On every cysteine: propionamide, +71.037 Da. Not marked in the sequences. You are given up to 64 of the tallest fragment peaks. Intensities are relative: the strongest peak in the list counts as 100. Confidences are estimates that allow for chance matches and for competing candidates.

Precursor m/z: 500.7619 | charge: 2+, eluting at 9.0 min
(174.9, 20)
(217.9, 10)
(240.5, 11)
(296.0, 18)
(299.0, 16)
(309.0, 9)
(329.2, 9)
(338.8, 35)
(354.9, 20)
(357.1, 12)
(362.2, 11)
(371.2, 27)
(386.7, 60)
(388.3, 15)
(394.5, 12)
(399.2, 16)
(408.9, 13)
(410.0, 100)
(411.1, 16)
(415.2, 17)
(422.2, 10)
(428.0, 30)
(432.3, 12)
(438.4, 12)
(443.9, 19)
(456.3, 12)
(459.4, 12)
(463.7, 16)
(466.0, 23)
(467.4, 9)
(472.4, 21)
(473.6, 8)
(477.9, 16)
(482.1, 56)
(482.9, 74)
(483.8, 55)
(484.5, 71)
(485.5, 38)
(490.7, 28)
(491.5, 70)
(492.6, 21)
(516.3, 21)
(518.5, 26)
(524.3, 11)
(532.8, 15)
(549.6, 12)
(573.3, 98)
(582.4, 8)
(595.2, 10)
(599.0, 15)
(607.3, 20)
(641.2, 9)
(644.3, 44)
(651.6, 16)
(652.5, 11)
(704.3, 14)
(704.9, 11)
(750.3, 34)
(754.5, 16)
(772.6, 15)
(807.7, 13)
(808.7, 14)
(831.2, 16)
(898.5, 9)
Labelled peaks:
m/z 174.9: y1 +R
m/z 388.3: y3 +NV
m/z 459.4: y4 +A
m/z 516.3: y5 +G
m/z 573.3: y6 +G
m/z 644.3: y7 +A
m/z 386.7: y8^2+ +Q
m/z 357.1: b3 +EVQ
m/z 428.0: b4 +A
m/z 371.2: y3-17
m/z 524.3: b6-18
m/z 595.2: b7-18
m/z 329.2: a3
m/z 491.5: parent-18^2+
Likeliest peptide: EVQAGGANVR
Estimated probability: 99%
Mods: none | Formula: C40H69N15O15 | Explained intensity: 29% | Bond coverage: 7 of 9 | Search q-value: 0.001 | Protein: Threonine--tRNA ligase (thrS, A0ABQ0EAG8) | Precursor neutral mass: 999.509 Da

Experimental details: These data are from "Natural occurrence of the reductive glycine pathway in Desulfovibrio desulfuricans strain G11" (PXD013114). Taxon: Desulfovibrio falkowii. Proteolytic enzyme: trypsin. Acquisition: CID on LTQ Orbitrap. Fragment m/z values are accurate only to about 0.5.